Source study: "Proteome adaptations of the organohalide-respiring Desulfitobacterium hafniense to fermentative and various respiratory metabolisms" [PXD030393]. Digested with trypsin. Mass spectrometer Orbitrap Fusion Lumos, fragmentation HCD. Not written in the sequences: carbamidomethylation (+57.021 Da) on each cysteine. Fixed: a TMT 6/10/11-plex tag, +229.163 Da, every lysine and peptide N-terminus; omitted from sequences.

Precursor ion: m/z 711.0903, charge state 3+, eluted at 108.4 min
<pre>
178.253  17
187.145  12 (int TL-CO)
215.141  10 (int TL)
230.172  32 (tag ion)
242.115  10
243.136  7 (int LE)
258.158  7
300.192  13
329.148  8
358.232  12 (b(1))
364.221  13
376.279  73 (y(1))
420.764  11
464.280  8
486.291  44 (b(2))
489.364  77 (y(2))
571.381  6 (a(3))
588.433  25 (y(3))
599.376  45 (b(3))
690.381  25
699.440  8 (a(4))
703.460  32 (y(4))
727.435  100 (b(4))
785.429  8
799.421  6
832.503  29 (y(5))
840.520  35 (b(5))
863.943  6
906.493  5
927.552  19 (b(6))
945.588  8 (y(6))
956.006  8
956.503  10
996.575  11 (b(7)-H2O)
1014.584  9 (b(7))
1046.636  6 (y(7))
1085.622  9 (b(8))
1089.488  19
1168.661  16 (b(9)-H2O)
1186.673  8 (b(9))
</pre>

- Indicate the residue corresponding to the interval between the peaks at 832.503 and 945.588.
  Difference 113.085, in line with leucine or isoleucine (L/I) (residue mass 113.084).

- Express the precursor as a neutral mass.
  First m/z − 1.00728, then × 3: 2130.249 Da.

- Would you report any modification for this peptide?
  No.

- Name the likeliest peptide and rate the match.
  1) QQLQISSATLEDVLK 99%

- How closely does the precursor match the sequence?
  The computed m/z is 711.0840; the error is therefore +8.9 ppm.

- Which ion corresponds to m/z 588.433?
  The ion y(3) accounts for m/z 588.433: the last 3 residues (VLK), charge 1+.

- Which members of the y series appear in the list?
  y1, y2, y3, y4, y5, y6 and y7.

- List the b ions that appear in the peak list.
  b1, b2, b3, b4, b5, b6, b7, b8 and b9.